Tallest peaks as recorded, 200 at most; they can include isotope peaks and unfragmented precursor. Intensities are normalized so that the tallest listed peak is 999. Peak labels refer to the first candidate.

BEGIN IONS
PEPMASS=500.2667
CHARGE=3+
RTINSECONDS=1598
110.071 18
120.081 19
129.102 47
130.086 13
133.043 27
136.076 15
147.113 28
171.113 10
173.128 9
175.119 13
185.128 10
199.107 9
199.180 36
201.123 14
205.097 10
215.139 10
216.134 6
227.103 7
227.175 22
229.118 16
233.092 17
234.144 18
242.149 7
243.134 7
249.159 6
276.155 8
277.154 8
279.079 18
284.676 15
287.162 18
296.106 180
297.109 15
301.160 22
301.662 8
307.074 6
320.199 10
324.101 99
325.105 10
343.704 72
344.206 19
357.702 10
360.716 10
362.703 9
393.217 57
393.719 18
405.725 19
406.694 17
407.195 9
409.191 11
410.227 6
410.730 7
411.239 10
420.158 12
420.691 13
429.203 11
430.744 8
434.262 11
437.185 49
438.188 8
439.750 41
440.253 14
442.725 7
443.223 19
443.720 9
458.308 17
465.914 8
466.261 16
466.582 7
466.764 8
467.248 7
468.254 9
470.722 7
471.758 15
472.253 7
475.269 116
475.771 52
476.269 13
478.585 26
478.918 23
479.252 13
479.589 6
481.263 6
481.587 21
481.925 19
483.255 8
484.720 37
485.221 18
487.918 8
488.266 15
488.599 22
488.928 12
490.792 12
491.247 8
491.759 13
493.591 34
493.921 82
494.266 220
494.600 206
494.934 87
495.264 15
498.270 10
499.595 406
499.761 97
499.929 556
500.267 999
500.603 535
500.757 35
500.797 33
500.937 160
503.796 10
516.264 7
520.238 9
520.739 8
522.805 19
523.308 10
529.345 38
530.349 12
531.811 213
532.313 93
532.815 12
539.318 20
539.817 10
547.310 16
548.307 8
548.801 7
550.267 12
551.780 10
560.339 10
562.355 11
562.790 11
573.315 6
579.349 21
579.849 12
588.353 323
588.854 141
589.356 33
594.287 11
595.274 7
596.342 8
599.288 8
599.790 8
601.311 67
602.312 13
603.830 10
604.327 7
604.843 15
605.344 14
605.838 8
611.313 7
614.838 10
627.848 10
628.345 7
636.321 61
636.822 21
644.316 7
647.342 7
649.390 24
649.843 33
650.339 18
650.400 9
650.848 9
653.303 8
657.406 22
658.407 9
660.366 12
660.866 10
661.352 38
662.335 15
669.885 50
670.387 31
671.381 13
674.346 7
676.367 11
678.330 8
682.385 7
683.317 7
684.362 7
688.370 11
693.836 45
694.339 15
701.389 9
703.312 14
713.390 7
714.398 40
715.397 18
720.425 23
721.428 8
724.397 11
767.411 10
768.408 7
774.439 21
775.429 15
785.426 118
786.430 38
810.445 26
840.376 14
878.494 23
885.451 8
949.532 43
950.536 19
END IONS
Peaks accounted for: {"147.113": "y1", "234.144": "y2", "434.262": "y4", "562.355": "y5", "649.390": "y6", "720.425": "y7", "360.716": "y7(2+)", "411.239": "y8(2+)", "878.494": "y9", "439.750": "y9(2+)", "949.532": "y10", "475.269": "y10(2+)", "531.811": "y11(2+)", "588.353": "y12(2+)", "669.885": "y13(2+)", "324.101": "b2", "437.185": "b3", "550.267": "b4", "678.330": "b6", "129.102": "y1-H2O", "130.086": "y1-NH3", "216.134": "y2-H2O", "430.744": "y9-H2O(2+)", "466.261": "y10-H2O(2+)", "522.805": "y11-H2O(2+)", "579.349": "y12-H2O(2+)", "133.043": "a1", "296.106": "a2", "409.191": "a3", "494.266": "p-H2O(3+)", "500.267": "p(3+)", "173.128": "internal SI-CO", "185.128": "internal IA", "199.180": "internal II-CO", "201.123": "internal SI", "227.175": "internal II", "242.149": "internal IAG", "249.159": "internal YI-CO", "277.154": "internal YI", "136.076": "Imm-Y", "297.109": "a2 M+1", "325.105": "b2 M+1", "438.188": "b3 M+1", "440.253": "y9(2+) M+1", "466.764": "y10-H2O(2+) M+1", "475.771": "y10(2+) M+1", "476.269": "y10(2+) M+2", "494.600": "p-H2O(3+) M+1", "494.934": "p-H2O(3+) M+2", "495.264": "p-H2O(3+) M+3", "500.603": "p(3+) M+1", "500.937": "p(3+) M+2", "523.308": "y11-H2O(2+) M+1", "532.313": "y11(2+) M+1", "532.815": "y11(2+) M+2", "579.849": "y12-H2O(2+) M+1", "588.854": "y12(2+) M+1", "589.356": "y12(2+) M+2", "670.387": "y13(2+) M+1", "721.428": "y7 M+1", "950.536": "y10 M+1"}
Putative peptide: C(cam)YIIAGTASKSISK
Confidence in the match: firm
Elemental formula: C65H111N17O21S | Theoretical neutral mass: 1497.7861 Da | Mass error: -5.2 ppm | Explained intensity: 56% | Bond coverage: 12 of 13 | Neutral mass: 1497.778 Da | Order taken from the database: S11-I12

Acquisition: Tandem mass spectra were obtained by HCD. The sample consists of synthetic peptides.